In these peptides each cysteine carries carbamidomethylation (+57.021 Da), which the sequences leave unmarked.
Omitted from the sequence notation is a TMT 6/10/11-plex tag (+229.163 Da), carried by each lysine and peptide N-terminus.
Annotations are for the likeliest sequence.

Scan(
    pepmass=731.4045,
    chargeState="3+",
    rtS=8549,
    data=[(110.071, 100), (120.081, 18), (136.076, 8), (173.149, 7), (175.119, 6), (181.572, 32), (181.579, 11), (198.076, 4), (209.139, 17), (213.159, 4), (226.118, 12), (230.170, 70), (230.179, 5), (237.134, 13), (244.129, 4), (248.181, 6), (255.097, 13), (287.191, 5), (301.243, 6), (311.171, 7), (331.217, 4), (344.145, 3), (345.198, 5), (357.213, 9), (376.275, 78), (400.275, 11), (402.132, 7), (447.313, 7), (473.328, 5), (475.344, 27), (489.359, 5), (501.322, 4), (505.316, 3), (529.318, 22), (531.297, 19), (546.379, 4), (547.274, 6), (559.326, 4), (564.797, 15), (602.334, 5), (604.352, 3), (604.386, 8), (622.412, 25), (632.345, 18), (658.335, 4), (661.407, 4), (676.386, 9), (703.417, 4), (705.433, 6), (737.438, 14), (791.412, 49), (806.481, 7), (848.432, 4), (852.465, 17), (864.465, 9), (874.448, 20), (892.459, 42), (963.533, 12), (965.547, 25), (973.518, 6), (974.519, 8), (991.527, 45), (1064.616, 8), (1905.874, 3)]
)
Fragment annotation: y1 +K 376.275; y2 +V 475.344; y3 +F 622.412; y4 +D 737.438; y5 +D 852.465; y6 +L 965.547; y7 +V 1064.616; b1 +G 287.191; b2 +L 400.275; b3 +E 529.318; b4 +F 676.386; b5 +D 791.412; b6 +T 892.459; b7 +V 991.527; b8^2+ +H 564.797; b6-18 874.448; b7-18 973.518; a3 501.322; a6 864.465; a7 963.533; int. VH-28 209.139; int. VL 213.159; int. VH 237.134; int. LDD 344.145; immonium H 110.071; immonium F 120.081; intact tag 230.170
Candidate: GLEFDTVHVLDDFVK (confidence 0.99)
Modifications: only the fixed ones; Calculated mass: 2191.1931 Da; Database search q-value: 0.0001; Measured neutral mass: 2191.192 Da

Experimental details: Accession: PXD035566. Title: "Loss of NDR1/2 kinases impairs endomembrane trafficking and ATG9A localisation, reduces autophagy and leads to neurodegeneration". Source species: Mus musculus. The sample: strain: C57BL/6J background; material: hippocampus; time: postnatal day 20; extract: total proteome (phospho-enrichment flow-through), high-pH reversed-phase fraction; tmt mix: 5 control and 5 Ndr1/2 double knockout hippocampi; fraction: high-pH fraction 4. Cleaved with trypsin. The peptide ions were fragmented by HCD; the mass spectrometer was Orbitrap Eclipse.